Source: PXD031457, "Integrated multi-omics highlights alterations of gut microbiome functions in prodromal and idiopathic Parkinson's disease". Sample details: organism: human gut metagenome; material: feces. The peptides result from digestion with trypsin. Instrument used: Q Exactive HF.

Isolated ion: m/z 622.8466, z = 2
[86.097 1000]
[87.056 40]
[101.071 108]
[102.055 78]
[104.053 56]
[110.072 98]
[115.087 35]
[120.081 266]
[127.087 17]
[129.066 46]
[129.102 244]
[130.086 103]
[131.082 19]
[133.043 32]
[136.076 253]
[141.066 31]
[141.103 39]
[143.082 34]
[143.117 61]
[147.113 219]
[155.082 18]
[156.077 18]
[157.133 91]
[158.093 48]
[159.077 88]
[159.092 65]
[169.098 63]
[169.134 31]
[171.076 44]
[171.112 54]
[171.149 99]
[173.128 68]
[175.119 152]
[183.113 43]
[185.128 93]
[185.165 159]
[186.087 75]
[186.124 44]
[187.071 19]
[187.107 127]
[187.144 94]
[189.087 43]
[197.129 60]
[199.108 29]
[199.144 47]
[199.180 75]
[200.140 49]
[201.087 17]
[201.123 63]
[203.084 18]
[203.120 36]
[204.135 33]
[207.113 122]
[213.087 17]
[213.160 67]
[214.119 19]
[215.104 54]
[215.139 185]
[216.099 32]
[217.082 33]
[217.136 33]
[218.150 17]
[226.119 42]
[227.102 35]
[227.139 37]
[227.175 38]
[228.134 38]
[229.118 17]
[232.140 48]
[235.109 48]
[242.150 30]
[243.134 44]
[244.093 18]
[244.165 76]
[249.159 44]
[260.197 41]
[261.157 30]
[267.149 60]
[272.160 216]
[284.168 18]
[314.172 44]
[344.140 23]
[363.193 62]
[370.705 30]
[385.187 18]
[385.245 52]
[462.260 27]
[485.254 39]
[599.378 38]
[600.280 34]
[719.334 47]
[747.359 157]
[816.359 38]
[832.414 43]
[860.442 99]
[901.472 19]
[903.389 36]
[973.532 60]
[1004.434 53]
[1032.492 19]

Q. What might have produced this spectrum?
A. TGILIGNNVSEK
Reliability: 99%

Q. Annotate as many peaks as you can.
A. 147.113 is y1, 363.193 is y3, 462.260 is y4, 747.359 is y7, 860.442 is y8, 973.532 is y9, 159.077 is b2, 272.160 is b3, 385.245 is b4, 129.102 is y1-H2O, 130.086 is y1-NH3, 141.066 is b2-H2O, 131.082 is a2, 244.165 is a3, 86.097 is imm(L/I), 87.056 is imm(N), 102.055 is imm(E)
Likely co-fragmented peptide: EITSTDDFYR, charge 2, m/z 623.78; its peaks: 175.119 is y1, 243.134 is b2, 485.254 is y3, 600.280 is y4, 903.389 is y7, 1004.434 is y8